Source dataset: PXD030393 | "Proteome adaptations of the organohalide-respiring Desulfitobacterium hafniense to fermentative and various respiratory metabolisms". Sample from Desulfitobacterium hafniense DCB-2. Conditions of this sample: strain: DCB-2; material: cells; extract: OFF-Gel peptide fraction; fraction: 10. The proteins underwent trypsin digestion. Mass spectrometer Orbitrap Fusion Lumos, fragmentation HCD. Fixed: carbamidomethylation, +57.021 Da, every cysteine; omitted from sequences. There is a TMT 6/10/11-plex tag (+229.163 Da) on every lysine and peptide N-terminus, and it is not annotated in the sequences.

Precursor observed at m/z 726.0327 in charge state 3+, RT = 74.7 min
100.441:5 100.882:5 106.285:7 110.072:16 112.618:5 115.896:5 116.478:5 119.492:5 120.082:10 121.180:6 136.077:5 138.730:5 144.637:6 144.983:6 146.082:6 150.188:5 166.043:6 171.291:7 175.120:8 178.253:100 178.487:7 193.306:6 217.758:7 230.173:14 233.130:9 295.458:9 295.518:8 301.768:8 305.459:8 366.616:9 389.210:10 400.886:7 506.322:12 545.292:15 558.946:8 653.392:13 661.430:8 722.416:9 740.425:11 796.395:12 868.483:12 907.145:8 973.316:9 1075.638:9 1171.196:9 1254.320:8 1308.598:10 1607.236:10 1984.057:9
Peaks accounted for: y1 (175.12), y4 (545.29), y6 (796.40), y10 (1308.60), b2 (506.32), b3 (653.39), b4 (740.43), b5 (868.48), b4-H2O (722.42), Imm-H (110.07), Imm-F (120.08), Imm-Y (136.08), whole tag (230.17)
Putative peptide: YLFSQPYHDNHPLCR
Match confidence: very strong
Precursor mass error: +11.0 ppm | Share of listed intensity explained: 30% | Bonds covered: 7 of 14 | From protein: DEAD/DEAH box helicase domain protein (Dhaf_0631, B8FV51) | Organism: Desulfitobacterium hafniense